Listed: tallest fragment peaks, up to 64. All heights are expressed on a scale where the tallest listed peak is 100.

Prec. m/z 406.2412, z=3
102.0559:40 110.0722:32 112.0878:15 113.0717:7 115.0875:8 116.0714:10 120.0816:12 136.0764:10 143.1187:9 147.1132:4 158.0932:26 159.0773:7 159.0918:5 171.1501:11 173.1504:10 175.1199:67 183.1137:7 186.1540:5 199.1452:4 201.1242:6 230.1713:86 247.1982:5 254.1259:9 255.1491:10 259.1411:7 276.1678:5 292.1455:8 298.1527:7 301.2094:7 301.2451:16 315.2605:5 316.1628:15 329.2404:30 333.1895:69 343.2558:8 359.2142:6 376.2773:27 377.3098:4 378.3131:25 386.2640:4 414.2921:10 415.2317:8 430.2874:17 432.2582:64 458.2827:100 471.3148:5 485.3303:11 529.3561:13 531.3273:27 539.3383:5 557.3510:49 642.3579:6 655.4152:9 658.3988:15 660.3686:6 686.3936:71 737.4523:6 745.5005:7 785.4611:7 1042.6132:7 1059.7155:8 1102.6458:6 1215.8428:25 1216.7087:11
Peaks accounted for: 102.0559 is imm(E), 112.0878 is imm(R-NH3), 158.0932 is y1-NH3, 159.0773 is int(GT), 171.1501 is int(VV-CO), 175.1199 is y1, 199.1452 is int(VV), 230.1713 is intact tag, 259.1411 is y2-NH3, 276.1678 is y2, 301.2451 is a1, 316.1628 is y3-NH3, 329.2404 is b1, 333.1895 is y3, 415.2317 is y4-NH3, 430.2874 is a2, 432.2582 is y4, 458.2827 is b2, 529.3561 is a3, 531.3273 is y5, 539.3383 is b3-H2O, 557.3510 is b3, 642.3579 is y6-H2O, 658.3988 is a4, 660.3686 is y6, 686.3936 is b4, 785.4611 is b5, 1216.7087 is prec
Peptide matches:
* (+229.16)-VEVEVVGTR [0.99]
Modifications: a TMT 6/10/11-plex tag on the N-terminus
Elemental formula: C50[13C]4H94N13[15N]O17
Error: -0.7 ppm
Explained intensity: 70%
Bonds covered: 8 of 8
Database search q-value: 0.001
From protein: OmpA family protein (H16_A0788, Q0KDI6)
Location: 206-214
Organism: Cupriavidus necator
Neutral mass: 1215.702 Da

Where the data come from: Sample source (organism): Cupriavidus necator H16. Sample conditions: strain: H16; material: cells. Enzymatic digestion was performed using trypsin. Instrument for these spectra: Q Exactive. Charge deconvolution was applied to those fragments whose charge was readable.